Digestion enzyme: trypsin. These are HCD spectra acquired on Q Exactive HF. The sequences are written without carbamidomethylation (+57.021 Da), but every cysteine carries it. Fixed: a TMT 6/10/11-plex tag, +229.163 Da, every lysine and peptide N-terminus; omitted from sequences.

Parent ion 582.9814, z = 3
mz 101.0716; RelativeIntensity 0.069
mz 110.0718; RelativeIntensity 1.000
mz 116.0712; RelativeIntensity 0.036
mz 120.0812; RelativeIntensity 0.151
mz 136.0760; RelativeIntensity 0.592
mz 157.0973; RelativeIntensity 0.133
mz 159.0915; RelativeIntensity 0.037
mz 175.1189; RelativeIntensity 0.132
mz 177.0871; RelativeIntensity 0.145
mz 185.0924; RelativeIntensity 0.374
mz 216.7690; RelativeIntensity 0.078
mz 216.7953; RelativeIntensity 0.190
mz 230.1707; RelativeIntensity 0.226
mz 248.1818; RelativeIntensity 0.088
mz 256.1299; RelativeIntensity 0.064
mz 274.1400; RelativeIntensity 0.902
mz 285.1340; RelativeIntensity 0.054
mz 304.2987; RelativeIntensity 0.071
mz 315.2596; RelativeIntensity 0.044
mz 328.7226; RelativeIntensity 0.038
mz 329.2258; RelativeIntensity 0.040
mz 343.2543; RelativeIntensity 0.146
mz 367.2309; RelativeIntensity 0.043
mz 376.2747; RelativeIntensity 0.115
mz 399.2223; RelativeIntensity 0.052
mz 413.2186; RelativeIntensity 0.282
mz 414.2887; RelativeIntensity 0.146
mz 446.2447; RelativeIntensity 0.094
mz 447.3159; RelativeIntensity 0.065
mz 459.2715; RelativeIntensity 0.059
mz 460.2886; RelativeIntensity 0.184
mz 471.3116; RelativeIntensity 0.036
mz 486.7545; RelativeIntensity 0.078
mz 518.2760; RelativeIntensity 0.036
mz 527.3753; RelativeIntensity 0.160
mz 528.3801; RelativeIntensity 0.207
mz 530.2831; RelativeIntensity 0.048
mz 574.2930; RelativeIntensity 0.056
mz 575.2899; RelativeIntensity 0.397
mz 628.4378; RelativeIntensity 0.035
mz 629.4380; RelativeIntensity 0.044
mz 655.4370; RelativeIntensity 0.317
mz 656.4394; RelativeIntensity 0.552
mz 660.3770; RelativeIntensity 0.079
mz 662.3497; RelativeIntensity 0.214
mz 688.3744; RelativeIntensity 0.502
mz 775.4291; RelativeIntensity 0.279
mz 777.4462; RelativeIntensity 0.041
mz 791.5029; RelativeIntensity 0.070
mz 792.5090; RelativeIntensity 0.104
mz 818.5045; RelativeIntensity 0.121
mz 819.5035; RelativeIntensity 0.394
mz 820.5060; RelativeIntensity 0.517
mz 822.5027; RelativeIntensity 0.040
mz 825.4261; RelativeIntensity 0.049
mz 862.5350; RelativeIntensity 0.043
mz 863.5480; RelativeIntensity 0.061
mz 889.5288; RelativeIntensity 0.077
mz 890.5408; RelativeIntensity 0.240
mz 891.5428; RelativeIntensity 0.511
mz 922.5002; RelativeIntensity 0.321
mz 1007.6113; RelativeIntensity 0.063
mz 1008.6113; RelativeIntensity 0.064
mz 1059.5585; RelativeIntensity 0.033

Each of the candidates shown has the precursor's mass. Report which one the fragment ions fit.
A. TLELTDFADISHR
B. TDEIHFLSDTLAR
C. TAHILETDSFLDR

B, namely TDEIHFLSDTLAR. Count of matched b and y ions: 1 for A, 13 for B and 1 for C.

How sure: confident
Peak labels:
ion	m/z
y1	175.12
y4	460.29
y6	662.35
y7	775.43
y8	922.50
y9	1059.56
y9++	530.28
b2	446.24
b3	575.29
b4	688.37
b5	825.43
b5++	413.22
b6++	486.75
a4	660.38
imm(H)	110.07
imm(F)	120.08
intact tag	230.17